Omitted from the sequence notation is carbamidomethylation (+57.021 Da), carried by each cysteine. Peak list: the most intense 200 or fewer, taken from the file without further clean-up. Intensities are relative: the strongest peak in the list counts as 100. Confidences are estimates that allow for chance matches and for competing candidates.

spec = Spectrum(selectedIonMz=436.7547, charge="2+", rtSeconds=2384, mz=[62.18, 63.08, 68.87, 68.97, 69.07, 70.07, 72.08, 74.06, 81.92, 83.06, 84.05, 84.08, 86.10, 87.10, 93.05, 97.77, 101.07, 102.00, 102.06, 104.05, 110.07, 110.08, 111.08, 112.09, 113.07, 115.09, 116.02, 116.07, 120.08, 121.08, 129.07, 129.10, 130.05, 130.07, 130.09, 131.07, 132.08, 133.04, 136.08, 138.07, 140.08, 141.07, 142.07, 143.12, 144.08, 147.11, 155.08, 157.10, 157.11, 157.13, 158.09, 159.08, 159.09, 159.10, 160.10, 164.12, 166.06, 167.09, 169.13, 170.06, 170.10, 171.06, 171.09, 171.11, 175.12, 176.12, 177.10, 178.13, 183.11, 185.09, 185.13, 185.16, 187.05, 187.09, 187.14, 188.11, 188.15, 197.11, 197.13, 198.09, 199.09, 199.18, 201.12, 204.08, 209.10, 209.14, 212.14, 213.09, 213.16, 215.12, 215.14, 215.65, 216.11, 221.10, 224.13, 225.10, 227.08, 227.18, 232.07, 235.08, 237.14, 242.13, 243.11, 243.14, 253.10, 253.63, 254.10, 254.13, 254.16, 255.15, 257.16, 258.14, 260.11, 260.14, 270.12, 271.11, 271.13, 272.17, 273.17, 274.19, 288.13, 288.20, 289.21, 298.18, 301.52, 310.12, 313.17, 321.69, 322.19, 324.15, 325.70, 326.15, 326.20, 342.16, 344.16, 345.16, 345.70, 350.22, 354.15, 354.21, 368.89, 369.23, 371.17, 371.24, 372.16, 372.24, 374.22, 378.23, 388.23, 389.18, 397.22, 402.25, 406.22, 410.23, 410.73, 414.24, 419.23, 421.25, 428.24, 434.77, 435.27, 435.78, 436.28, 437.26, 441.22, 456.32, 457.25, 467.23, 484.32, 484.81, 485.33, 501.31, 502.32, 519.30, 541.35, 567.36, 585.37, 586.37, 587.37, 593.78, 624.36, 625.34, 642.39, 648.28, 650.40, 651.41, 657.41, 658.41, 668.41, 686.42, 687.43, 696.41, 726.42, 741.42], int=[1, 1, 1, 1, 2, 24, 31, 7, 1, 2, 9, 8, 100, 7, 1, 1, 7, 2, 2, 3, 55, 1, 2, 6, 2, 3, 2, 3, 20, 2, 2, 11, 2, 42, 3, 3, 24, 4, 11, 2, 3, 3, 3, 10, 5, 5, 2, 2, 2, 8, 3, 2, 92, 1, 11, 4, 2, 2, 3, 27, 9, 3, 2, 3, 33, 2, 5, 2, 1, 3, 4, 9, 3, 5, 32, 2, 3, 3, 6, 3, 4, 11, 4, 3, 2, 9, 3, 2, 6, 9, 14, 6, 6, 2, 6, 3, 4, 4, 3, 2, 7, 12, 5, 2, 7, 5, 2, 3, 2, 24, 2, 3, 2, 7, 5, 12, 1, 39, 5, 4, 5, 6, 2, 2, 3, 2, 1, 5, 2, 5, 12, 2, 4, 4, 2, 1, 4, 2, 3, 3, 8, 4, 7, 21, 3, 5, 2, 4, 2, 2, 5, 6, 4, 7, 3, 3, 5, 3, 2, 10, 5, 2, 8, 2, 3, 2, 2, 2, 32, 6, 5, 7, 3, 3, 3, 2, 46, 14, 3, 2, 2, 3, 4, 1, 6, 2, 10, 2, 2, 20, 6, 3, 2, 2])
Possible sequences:
  WTTLVPR: confident, 99%
Theoretical neutral mass: 871.4916 Da
Error: +3.7 ppm
Precursor neutral mass: 871.495 Da
Fragment assignments: 70.07 immonium P, 72.08 immonium V, 74.06 immonium T, 86.10 immonium L/I, 87.10 immonium L/I 13C, 112.09 immonium R-NH3, 157.11 y1-H2O, 158.09 y1-NH3, 159.09 immonium W, 160.10 immonium W 13C, 169.13 internal-VP-CO, 175.12 y1, 176.12 y1 13C, 185.16 internal-LV-CO, 187.14 internal-TL-CO, 188.15 internal-TL-CO 13C, 197.13 internal-VP, 213.16 internal-LV, 215.14 internal-TL, 254.16 y2-H2O, 255.15 y2-NH3, 260.14 a2, 270.12 b2-H2O, 272.17 y2, 273.17 y2 13C, 288.13 b2, 354.21 y3-NH3, 371.17 b3-H2O, 371.24 y3, 372.24 y3 13C, 389.18 b3, 428.24 precursor-NH3²⁺, 484.32 y4, 485.33 y4 13C, 567.36 y5-H2O, 585.37 y5, 586.37 y5 13C, 587.37 y5 13C2, 668.41 y6-H2O, 686.42 y6, 687.43 y6 13C

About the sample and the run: The origin of the sample is Streptomyces peucetius subsp. caesius. The proteins were cleaved with trypsin. Recorded with HCD fragmentation (instrument: Q Exactive HF).